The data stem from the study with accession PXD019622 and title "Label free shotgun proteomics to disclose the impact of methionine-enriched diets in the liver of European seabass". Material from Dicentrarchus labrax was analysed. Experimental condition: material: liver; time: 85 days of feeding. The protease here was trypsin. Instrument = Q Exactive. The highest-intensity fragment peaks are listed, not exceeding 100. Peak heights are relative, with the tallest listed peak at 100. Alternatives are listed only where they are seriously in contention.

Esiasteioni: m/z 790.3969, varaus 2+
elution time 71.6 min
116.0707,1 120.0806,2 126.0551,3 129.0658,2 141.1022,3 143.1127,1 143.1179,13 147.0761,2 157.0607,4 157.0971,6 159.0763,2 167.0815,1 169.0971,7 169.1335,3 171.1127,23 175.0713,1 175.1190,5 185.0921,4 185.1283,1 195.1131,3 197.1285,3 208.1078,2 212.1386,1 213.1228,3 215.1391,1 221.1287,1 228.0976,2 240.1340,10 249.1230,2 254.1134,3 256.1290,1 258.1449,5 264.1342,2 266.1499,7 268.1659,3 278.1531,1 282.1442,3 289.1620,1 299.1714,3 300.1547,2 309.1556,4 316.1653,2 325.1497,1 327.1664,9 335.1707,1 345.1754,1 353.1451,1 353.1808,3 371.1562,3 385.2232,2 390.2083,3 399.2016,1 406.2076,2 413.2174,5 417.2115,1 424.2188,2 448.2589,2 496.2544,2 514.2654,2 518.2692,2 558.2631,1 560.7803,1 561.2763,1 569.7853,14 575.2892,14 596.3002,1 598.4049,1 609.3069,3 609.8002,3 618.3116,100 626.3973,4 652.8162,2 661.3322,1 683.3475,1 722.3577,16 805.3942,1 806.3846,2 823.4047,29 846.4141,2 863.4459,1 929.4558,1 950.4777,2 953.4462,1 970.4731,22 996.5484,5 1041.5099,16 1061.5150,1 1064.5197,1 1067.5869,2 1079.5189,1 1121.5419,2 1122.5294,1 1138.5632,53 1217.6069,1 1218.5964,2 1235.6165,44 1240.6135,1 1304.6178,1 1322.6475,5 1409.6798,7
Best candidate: VASSPPAFTFGQTNR - confident
Mods: none | Mass error: +0.1 ppm | Matched intensity: 85% | Backbone bonds with an ion: 13 of 14 | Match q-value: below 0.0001 | From protein: Eukaryotic translation elongation factor 1 gamma (eef1g, A0A8C4GRE2) | Residues: 37-51 | Residues the ladder does not order: V1-A2
Explained peaks:
mz,ion
618.3116,y11^2+
1138.5632,y10
1235.6165,y11
823.4047,y7
171.1127,b2
970.4731,y8
722.3577,y6
1041.5099,y9
569.7853,y10^2+
575.2892,y5
143.1179,a2
240.1340,b3-H2O
327.1664,b4-H2O
266.1499,int. PPA
169.0971,int. PA
1409.6798,y13
157.0971,int. SP-CO
175.1190,y1
258.1449,b3
413.2174,int. PPAF
1322.6475,y12
157.0607,int. SS-H2O
185.0921,int. SP
141.1022,int. PA-CO
390.2083,y3
282.1442,int. SPP
609.3069,y11-H2O^2+
195.1131,int. PP
609.8002,y11-NH3^2+
353.1808,int. SPPA
1218.5964,y11-NH3
316.1653,int. PAF
159.0763,int. AS
518.2692,y4
120.0806,F immonium
1121.5419,y10-NH3
514.2654,int. PPAFT
652.8162,y12-H2O^2+
264.1342,int. SPP-H2O
424.2188,b5-H2O
249.1230,int. FT
147.0761,int. SS-CO
806.3846,y7-NH3
561.2763,y10-NH3^2+
805.3942,y7-H2O
345.1754,b4
560.7803,y10-H2O^2+
167.0815,int. SP-H2O
953.4462,y8-NH3
417.2115,int. PAFT
175.0713,int. SS
289.1620,y2
221.1287,int. FT-CO
661.3322,int. PPAFTF
1217.6069,y11-H2O
558.2631,y5-NH3